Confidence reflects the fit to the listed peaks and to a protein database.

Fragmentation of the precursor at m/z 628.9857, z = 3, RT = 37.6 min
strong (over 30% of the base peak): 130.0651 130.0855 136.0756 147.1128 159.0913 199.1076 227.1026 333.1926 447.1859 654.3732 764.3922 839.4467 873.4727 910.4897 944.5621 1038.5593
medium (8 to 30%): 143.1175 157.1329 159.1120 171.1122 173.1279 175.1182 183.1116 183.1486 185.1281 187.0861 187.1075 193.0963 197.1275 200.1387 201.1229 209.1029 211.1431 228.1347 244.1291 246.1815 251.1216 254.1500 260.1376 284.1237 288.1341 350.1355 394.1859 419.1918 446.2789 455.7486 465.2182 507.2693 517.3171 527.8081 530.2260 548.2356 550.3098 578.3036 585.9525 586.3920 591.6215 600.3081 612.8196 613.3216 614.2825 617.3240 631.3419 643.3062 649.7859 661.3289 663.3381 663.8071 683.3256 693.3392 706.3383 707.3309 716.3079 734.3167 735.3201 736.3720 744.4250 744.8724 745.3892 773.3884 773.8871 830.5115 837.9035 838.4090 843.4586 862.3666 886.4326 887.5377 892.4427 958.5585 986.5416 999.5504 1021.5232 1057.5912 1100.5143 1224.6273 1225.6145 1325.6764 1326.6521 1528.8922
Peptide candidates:
  IPEGYTWQAGQHALWK: 0.99
PTMs: none | Elemental formula: C89H125N23O23 | Monoisotopic mass: 1883.9319 Da | Precursor error: +1.8 ppm | Intensity explained: 58% | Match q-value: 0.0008 | Protein match: Oxidoreductase NAD-binding domain protein (HMP0721_1770, E6MID5) | Protein's organism: Pseudoramibacter alactolyticus | Order not fixed by the main ion series: G10-Q11
Peak identities:
  910.4897 y8
  159.0913 immonium W
  839.4467 y7
  227.1026 int(PE)
  199.1076 int(PE-CO)
  147.1128 y1
  136.0756 immonium Y
  333.1926 y2
  1038.5593 y9
  130.0855 y1-NH3
  447.1859 int(PEGY)
  764.3922 y13-H2O++
  654.3732 y5
  185.1281 int(AL)
  548.2356 int(PEGYT)
  183.1486 a2
  773.8871 y13++ iso1
  1021.5232 y9-NH3
  157.1329 int(AL-CO)
  661.3289 b6
  838.4090 y14++ iso1
  211.1431 b2
  773.3884 y13++
  284.1237 int(PEG)
  1325.6764 y11
  517.3171 y4
  446.2789 y3
  886.4326 y15++
  1224.6273 y10
  736.3720 y12-NH3++
  288.1341 int(TW)
  734.3167 int(PEGYTW)
  260.1376 int(TW-CO)
  350.1355 int(EGY)
  837.9035 y14++
  663.3381 y11++
  643.3062 b6-H2O
  613.3216 y10++ iso1
  744.8724 y12++
  209.1029 int(HA)
  455.7486 y8++
  394.1859 int(AGQH)
  612.8196 y10++

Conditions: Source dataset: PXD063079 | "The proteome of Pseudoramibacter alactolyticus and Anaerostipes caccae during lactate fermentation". The study covers Anaerostipes caccae and Pseudoramibacter alactolyticus. Mid-exponential cell pellets lysed by bead beating in deoxycholate/B-PER, TCA precipitation, reduction/alkylation, trypsin digestion, C18 tip cleanup; label-free nanoLC-MS/MS on Q Exactive, C18, positive mode, Top10 DDA. Recorded for this sample: material: cells; time: mid-exponential phase. The peptides come from proteins digested with trypsin. Fragmentation: HCD; instrument: Q Exactive.